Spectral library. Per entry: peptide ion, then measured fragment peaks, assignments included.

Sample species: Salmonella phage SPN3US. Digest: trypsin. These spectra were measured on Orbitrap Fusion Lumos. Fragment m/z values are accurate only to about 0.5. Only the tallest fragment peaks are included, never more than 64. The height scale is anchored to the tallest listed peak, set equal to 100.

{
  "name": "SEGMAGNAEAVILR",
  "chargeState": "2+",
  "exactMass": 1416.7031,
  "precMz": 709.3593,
  "ions": [[120.13,7],[129.15,8],[130.15,5],[136.14,10],[147.13,7],[159.08,5],[161.20,6],[171.13,7],[175.24,17,"y1"],[187.17,6],[189.13,30,"a2"],[217.16,26,"b2"],[243.23,7],[256.14,8,"b3-H2O"],[260.17,14],[261.24,6],[270.20,6,"y2-H2O"],[274.13,83,"b3"],[275.12,5],[284.14,5],[288.24,14,"y2"],[300.11,10],[302.12,18],[303.15,13],[327.17,6],[329.18,24],[355.22,5],[377.12,6,"a4"],[382.18,5],[383.28,5,"y3-H2O"],[384.22,9,"y3-NH3"],[387.17,6,"b4-H2O"],[400.17,10],[401.31,24,"y3"],[405.20,8,"b4"],[407.25,7],[408.25,10],[414.12,5],[426.20,5],[440.24,7],[449.19,10],[450.18,17],[457.15,5],[458.23,7,"b5-H2O"],[476.14,5,"b5"],[483.27,5,"y4-NH3"],[497.24,6],[500.37,13,"y4"],[571.38,27,"y5"],[594.32,10],[596.40,7],[691.44,6],[692.41,5],[700.40,45],[771.44,38,"y7"],[885.46,22,"y8"],[925.37,5],[942.48,100,"y9"],[943.50,11,"y9 iso1"],[996.43,5],[1013.49,89,"y10"],[1014.50,8,"y10 iso1"],[1144.52,7,"y11"],[1201.49,21,"y12"]]
}
Confidence in the match: almost certain, 99%

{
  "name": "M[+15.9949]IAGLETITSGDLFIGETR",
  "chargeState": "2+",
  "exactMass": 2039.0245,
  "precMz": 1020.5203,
  "ions": [[110.09,18],[120.24,68],[129.07,27],[136.16,30],[169.04,33],[175.09,21,"y1"],[185.15,19],[186.19,23],[187.10,21],[197.18,21],[199.17,18],[200.13,20],[233.12,25,"a2"],[243.17,19,"b2-H2O"],[244.12,18],[245.11,20],[261.09,21,"b2"],[282.18,22],[316.18,47],[325.25,19],[332.22,24,"b3"],[341.16,19],[383.19,22],[389.15,18,"b4"],[395.24,20],[397.15,19],[401.20,38],[429.20,30],[441.25,19],[487.25,24],[499.30,44],[500.31,25],[512.17,19],[513.14,18],[514.24,28],[528.39,31],[537.29,20],[557.40,22,"y5-H2O"],[575.39,19,"y5"],[626.43,100],[627.34,57],[628.35,21],[700.40,39],[705.48,18,"y13²⁺ or y6-NH3"],[722.34,22,"y6"],[756.33,20],[821.06,22],[844.38,22],[856.54,22],[869.49,35],[900.48,23],[947.48,21],[977.38,41],[1007.58,19,"y9"],[1011.52,21,"parent-H2O²⁺"],[1014.29,28],[1055.45,41],[1056.48,24],[1084.52,23],[1140.69,20],[1176.22,26],[1195.57,22,"y11"],[1251.62,49],[1252.60,45]]
}
Confidence in the match: almost certain, 99%

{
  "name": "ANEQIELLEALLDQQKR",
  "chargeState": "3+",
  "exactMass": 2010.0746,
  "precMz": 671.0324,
  "ions": [[110.19,16],[120.12,49],[129.18,28],[141.02,25],[158.16,25],[169.10,42],[175.13,26,"y1"],[186.12,49,"b2"],[187.12,16],[197.18,15],[199.23,20],[203.13,59],[215.12,21],[227.17,14],[231.12,20],[240.18,21],[243.19,44],[244.15,24],[258.11,32],[267.17,17],[268.18,28],[272.15,16],[280.17,37,"y4²⁺"],[297.17,15],[298.12,27,"b3-NH3"],[314.30,16],[315.17,38,"b3"],[332.14,17],[339.17,16],[356.23,28],[371.20,17],[408.15,15],[426.21,20],[431.23,15,"y3"],[443.12,20,"b4"],[473.21,16],[485.29,15],[486.26,18,"y8²⁺ or y12³⁺"],[550.66,20,"y9²⁺"],[556.28,19,"b5 or b10²⁺"],[559.29,31,"y4"],[607.36,41,"y10²⁺"],[621.71,21],[636.38,15],[663.93,39,"y11²⁺"],[674.28,40,"y5"],[719.40,25],[727.43,19],[728.52,100,"y12²⁺"],[785.03,85,"y13²⁺"],[787.34,48,"y6"],[793.49,17],[817.47,17],[840.38,26],[849.00,34,"y14²⁺"],[900.43,32,"y7"],[904.50,15],[913.58,39,"y15²⁺"],[956.38,19],[971.44,49,"y8"],[1041.00,15],[1074.50,22],[1100.46,43,"y9"],[1213.59,19,"y10"]]
}
Confidence in the match: almost certain, 99%